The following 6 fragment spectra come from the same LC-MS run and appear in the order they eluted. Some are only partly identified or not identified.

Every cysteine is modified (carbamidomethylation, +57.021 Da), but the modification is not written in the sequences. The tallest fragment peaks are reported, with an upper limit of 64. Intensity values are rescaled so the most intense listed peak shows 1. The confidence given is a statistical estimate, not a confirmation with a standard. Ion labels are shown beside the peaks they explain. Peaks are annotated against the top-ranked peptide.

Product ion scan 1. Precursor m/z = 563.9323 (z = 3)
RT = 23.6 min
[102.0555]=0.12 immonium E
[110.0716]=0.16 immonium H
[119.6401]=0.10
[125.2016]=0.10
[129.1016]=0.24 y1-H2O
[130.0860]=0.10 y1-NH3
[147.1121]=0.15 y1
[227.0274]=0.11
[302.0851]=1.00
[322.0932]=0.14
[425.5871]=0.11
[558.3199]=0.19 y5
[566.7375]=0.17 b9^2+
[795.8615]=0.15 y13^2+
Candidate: VNEHEQEHEPSLNK
ID confidence: weak
Measured neutral mass: 1688.775 Da

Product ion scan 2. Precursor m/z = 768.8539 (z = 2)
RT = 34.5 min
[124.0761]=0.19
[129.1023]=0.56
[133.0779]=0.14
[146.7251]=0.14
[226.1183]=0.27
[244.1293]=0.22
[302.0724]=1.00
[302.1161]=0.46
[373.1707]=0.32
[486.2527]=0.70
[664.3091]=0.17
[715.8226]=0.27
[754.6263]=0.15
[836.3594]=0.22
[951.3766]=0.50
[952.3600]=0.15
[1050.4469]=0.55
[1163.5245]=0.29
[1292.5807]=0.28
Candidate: no peptide assigned
Measured neutral mass: 1535.693 Da

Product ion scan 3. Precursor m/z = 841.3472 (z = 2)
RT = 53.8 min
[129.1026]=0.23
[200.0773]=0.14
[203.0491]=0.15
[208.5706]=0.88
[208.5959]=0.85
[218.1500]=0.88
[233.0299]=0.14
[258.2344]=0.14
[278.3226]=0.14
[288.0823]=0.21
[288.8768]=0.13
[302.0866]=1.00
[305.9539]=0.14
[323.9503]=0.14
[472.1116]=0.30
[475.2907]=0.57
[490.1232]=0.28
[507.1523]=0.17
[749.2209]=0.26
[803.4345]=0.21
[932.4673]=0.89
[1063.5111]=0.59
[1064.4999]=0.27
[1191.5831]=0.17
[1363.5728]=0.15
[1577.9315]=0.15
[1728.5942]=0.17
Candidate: not identified
Measured neutral mass: 1680.680 Da

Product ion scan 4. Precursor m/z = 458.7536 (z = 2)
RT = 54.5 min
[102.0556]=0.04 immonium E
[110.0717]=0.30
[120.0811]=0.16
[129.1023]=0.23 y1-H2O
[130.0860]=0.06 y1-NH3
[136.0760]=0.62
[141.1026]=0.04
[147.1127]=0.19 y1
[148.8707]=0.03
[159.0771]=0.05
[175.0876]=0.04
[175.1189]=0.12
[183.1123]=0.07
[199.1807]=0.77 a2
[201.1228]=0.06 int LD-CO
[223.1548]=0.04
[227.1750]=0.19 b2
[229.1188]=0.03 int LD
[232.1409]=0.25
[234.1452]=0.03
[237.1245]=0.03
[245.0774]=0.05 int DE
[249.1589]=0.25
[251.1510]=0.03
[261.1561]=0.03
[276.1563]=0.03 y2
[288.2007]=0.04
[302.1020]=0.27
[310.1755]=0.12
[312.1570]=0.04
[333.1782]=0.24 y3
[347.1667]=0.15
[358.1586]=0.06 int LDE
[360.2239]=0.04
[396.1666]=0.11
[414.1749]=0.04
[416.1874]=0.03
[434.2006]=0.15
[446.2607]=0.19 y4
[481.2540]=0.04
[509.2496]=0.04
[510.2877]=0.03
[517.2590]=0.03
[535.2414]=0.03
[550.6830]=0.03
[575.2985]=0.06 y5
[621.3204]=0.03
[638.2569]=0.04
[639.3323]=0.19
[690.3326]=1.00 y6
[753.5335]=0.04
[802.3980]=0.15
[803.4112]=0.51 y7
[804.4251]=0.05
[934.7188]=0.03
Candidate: LLDELGEK
ID confidence: very strong
Mods: none
Intensity explained: 49%
Cleavages seen: 7 of 7
Measured neutral mass: 915.493 Da
Order not fixed by the main ion series: none

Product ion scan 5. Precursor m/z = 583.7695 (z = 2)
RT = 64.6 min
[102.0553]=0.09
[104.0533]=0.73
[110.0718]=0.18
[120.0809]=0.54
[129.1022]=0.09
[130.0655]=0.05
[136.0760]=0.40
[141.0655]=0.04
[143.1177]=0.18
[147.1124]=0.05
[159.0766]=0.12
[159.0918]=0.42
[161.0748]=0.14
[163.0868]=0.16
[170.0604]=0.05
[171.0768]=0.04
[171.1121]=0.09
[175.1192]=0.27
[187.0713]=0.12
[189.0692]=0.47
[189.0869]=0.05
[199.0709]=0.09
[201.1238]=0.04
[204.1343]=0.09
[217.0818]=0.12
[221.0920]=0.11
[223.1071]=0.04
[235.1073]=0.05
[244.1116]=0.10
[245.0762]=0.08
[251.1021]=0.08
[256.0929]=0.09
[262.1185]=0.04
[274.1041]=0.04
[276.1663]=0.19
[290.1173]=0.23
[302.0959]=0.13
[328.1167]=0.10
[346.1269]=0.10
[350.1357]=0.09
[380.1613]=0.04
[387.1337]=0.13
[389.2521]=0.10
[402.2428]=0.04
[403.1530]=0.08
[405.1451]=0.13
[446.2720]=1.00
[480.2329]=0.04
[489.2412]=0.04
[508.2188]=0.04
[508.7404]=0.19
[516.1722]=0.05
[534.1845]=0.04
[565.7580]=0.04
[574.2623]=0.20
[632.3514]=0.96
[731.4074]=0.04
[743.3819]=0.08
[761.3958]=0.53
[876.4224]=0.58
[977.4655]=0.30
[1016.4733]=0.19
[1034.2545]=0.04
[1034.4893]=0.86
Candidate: no peptide assigned
Measured neutral mass: 1165.524 Da

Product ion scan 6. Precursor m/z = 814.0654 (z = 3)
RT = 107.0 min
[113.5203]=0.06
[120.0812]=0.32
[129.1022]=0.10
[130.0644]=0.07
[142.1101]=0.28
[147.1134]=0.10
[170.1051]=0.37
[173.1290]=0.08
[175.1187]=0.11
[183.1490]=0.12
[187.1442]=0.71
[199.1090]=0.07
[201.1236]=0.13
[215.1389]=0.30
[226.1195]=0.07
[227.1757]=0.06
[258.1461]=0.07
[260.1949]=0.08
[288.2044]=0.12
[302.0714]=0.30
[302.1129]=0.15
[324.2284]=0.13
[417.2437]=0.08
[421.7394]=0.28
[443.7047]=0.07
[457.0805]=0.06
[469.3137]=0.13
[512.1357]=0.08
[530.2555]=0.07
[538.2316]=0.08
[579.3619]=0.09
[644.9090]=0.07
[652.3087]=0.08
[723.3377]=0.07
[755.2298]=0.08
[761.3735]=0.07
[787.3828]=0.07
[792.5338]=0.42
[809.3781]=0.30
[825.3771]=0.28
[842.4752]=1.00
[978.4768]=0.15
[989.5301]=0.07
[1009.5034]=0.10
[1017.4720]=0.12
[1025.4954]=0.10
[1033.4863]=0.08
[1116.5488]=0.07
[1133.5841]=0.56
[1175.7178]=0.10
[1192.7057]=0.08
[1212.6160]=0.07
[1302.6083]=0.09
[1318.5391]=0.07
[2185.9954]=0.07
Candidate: no peptide assigned
Measured neutral mass: 2439.174 Da

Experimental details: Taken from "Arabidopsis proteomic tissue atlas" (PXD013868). Taxonomy: Arabidopsis thaliana. Tissues homogenized, trypsin digested; full proteome fractionated by hydrophilic strong anion exchange (24 fractions), phosphopeptides IMAC-enriched and basic RP fractionated; native SEC (Superose 6, 80 fractions); DDA on Q Exactive HF. Sample conditions: strain: Columbia-0; genotype: wild type. Protease: trypsin. Tandem mass spectra were obtained on Q Exactive HF by means of HCD fragmentation.